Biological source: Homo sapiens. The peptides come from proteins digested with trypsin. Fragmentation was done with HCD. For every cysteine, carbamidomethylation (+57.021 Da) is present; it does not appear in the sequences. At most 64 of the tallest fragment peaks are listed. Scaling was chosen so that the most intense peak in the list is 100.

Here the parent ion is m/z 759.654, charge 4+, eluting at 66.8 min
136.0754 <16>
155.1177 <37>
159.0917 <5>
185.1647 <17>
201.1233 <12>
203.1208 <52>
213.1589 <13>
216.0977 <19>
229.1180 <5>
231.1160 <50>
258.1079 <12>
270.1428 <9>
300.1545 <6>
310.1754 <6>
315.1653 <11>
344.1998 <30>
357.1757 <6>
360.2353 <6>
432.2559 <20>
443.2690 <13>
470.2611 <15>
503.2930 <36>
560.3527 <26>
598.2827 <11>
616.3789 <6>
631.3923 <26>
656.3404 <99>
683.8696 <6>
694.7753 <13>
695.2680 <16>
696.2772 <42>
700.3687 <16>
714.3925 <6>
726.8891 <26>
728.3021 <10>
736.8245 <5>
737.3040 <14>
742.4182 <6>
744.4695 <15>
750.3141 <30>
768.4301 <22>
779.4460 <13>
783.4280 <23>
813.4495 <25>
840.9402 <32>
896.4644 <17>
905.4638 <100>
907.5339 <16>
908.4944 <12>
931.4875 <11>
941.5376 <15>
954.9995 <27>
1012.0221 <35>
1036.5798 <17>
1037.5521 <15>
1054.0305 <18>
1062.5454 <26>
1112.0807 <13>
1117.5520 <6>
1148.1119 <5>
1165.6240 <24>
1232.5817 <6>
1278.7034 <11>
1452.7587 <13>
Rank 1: VMLVIDAAVTNVEDLSSLEEYLASLGRK [secure]
PTMs: none
Monoisotopic mass: 3034.5897 Da
Organism: Homo sapiens
Order not shown by the fragments: V1-M2, I5-A7, S24-L25, G26-K28
Fragment ions:
136.0754 <16> (imm(Y))
155.1177 <37> (unknown)
159.0917 <5> (unknown)
185.1647 <17> (internal LV-CO)
201.1233 <12> (internal VT)
203.1208 <52> (a2)
213.1589 <13> (internal LV)
216.0977 <19> (internal TN)
229.1180 <5> (internal ID)
231.1160 <50> (b2)
258.1079 <12> (internal DAA)
270.1428 <9> (unknown)
300.1545 <6> (internal IDA)
310.1754 <6> (unknown)
315.1653 <11> (internal VTN)
344.1998 <30> (b3)
357.1757 <6> (internal DAAV)
360.2353 <6> (y3)
432.2559 <20> (unknown)
443.2690 <13> (b4)
470.2611 <15> (unknown)
503.2930 <36> (unknown)
560.3527 <26> (y5)
598.2827 <11> (unknown)
616.3789 <6> (unknown)
631.3923 <26> (y6)
656.3404 <99> (unknown)
683.8696 <6> (unknown)
694.7753 <13> (unknown)
695.2680 <16> (unknown)
696.2772 <42> (unknown)
700.3687 <16> (unknown)
714.3925 <6> (unknown)
726.8891 <26> (y13²⁺)
728.3021 <10> (unknown)
736.8245 <5> (unknown)
737.3040 <14> (unknown)
742.4182 <6> (b7)
744.4695 <15> (y7)
750.3141 <30> (unknown)
768.4301 <22> (unknown)
779.4460 <13> (unknown)
783.4280 <23> (y14²⁺)
813.4495 <25> (b8)
840.9402 <32> (y15²⁺)
896.4644 <17> (y16-H2O²⁺)
905.4638 <100> (y16²⁺)
907.5339 <16> (y8)
908.4944 <12> (unknown)
931.4875 <11> (unknown)
941.5376 <15> (unknown)
954.9995 <27> (y17²⁺)
1012.0221 <35> (y18²⁺)
1036.5798 <17> (y9)
1037.5521 <15> (unknown)
1054.0305 <18> (y19-NH3²⁺)
1062.5454 <26> (y19²⁺)
1112.0807 <13> (y20²⁺)
1117.5520 <6> (unknown)
1148.1119 <5> (unknown)
1165.6240 <24> (y10)
1232.5817 <6> (unknown)
1278.7034 <11> (y11)
1452.7587 <13> (y13)